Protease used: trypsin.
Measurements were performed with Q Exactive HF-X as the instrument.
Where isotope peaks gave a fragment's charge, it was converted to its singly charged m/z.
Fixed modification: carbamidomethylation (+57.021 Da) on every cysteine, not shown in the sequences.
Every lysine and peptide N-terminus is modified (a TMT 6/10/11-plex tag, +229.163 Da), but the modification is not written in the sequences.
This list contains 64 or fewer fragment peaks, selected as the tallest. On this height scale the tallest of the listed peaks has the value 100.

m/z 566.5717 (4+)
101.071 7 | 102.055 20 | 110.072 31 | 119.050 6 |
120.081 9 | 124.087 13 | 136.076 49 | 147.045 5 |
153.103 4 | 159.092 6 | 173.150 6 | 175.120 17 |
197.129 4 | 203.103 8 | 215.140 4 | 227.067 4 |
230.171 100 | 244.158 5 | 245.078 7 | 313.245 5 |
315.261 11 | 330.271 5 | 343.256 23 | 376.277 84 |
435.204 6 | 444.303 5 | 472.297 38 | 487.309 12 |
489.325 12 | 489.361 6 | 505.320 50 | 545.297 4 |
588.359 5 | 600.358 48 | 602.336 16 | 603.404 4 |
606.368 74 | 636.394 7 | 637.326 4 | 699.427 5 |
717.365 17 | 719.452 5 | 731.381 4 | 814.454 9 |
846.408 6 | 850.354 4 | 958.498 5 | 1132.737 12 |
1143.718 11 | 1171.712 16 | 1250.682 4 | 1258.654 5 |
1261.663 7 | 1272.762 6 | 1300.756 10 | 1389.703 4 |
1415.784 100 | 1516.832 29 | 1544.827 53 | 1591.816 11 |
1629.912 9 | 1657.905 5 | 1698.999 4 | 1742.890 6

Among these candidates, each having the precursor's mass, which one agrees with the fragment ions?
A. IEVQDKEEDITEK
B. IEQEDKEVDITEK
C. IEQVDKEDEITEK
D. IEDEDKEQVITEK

Answer: C

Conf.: very strong
Peaks accounted for: imm. Q = 101.071 | imm. E = 102.055 | int. IT-H2O = 197.129 | int. IT = 215.140 | int. ED-H2O = 227.067 | tag ion = 230.171 | y2-H2O 2+ = 244.158 | int. ED = 245.078 | a1 = 315.261 | b1 = 343.256 | y1 = 376.277 | a2 = 444.303 | b2 = 472.297 | y2-H2O = 487.309 | y2 = 505.320 | y3-H2O = 588.359 | b3 = 600.358 | int. DKE = 602.336 | y3 = 606.368 | b4 = 699.427 | int. DKED = 717.365 | y4 = 719.452 | int. KEDE = 731.381 | b5 = 814.454 | a6 = 1143.718 | b6 = 1171.712 | a7 = 1272.762 | b7 = 1300.756 | b8 = 1415.784 | a9 = 1516.832 | b9 = 1544.827 | a10 = 1629.912 | b10 = 1657.905